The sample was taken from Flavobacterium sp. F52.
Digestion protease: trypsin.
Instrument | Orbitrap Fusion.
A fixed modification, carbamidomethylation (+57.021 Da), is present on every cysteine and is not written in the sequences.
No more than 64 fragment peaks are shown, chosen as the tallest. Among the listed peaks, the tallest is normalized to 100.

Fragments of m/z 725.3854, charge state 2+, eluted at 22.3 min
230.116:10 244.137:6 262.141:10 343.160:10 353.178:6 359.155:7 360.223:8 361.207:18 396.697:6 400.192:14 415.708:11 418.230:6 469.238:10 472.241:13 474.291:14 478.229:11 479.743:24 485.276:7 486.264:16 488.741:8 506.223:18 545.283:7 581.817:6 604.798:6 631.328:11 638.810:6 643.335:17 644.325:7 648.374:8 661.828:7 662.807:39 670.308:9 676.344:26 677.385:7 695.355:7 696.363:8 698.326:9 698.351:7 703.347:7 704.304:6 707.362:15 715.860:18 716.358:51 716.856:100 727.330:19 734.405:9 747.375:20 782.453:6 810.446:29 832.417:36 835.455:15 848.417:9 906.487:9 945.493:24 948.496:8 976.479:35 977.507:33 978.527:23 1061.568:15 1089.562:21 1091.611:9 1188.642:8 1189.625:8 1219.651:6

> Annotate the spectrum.
y2 (262.141) | y3 (361.207) | y4 (474.291) | b3 (400.192) | b5 (676.344) | b6 (747.375) | b7 (848.417) | b8 (976.479) | b8++ (488.741) | b9 (1089.562) | b9++ (545.283) | b10 (1188.642) | b7-H2O++ (415.708) | b8-H2O++ (479.743) | b11-H2O++ (643.335) | a9 (1061.568)

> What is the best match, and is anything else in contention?
RNELYATQIVDK [firm, 99%]